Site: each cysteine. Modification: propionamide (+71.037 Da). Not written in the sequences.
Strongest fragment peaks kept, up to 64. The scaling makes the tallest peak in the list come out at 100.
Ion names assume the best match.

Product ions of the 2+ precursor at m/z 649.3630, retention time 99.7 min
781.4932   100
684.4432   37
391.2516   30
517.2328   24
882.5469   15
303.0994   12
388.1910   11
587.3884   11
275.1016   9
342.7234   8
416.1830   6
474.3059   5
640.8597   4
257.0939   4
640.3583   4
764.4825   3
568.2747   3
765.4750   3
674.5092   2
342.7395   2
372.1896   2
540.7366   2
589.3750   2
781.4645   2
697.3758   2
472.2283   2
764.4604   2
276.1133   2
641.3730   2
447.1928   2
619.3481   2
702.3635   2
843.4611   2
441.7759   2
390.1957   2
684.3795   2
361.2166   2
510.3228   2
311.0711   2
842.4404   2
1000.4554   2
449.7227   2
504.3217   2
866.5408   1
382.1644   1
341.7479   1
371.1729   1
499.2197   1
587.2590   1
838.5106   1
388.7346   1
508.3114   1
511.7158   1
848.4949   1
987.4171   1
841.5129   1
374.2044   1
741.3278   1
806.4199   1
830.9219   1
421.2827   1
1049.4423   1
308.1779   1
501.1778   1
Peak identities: no assignments
Proposed sequence: no confident match
Observed mass: 1296.711 Da

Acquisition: This one is from Homo sapiens. Recorded for this sample: material: cerebral cortex; clinical group: Alzheimer disease; extract: sarkosyl-insoluble fraction. The protease used was trypsin. Measured on timsTOF Pro.